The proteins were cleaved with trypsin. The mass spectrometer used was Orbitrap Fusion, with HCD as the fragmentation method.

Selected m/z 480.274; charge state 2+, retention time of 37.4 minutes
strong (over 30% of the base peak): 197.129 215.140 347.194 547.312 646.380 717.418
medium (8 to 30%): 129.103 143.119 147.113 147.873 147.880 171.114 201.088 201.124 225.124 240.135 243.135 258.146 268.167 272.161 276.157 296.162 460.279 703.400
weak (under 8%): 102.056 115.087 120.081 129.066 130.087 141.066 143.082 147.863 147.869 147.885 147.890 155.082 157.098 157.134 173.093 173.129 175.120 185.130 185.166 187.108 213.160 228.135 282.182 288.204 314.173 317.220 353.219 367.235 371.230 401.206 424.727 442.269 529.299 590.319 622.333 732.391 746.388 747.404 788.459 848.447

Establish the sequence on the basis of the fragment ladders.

Precursor m/z 480.274, charge 2+, neutral mass 958.533 Da.

y ladder from the C-terminus, baseline water + proton = 19.018:
y1 147.113: +128.095 = K
y2 276.157: +129.044 = E
y3 347.194: +71.037 = A
y4 460.279: +113.085 = L/I
y5 547.312: +87.033 = S
y6 646.380: +99.068 = V
y7 717.418: +71.038 = A
Subtract the last y ion from the whole peptide (MH+): 242.12 = a mass that would fit E + L/I, or K + N

b series, reading in from the N-terminus, initial value a proton (1.007):
b2 243.135: +242.128 = a mass that would fit E + L/I, or K + N
b3 314.173: +71.038 = A

Putting the steps together: [242.128]AVSLAEK. This is not a full sequence. Read L as L or I.

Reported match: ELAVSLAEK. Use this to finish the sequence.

242.128 Da is EL, whose residues add up to 242.127.
Its calculated mass is 958.534 Da, and the precursor gives 958.533.

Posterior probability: 0.99
Ions assigned: y5 at 547.31 | a2 at 215.14 | y7 at 717.42 | y6 at 646.38 | y3 at 347.19 | internal-AV-CO at 143.12 | y2-H2O at 258.15 | y1-H2O at 129.10 | y4 at 460.28 | y1 at 147.11 | y2 at 276.16 | b2 at 243.14 | internal-SL at 201.12 | b3-H2O at 296.16 | internal-SLA at 272.16 | internal-AE at 201.09 | internal-AV at 171.11 | b2-H2O at 225.12 | a1 at 102.06 | internal-SLAE at 401.21 | internal-LA at 185.13 | y1-NH3 at 130.09 | internal-SL-CO at 173.13 | b3 at 314.17 | internal-LA-CO at 157.13 | internal-AE-CO at 173.09 | y4-H2O at 442.27 | internal-LAVS at 371.23 | internal-VS at 187.11 | y5-H2O at 529.30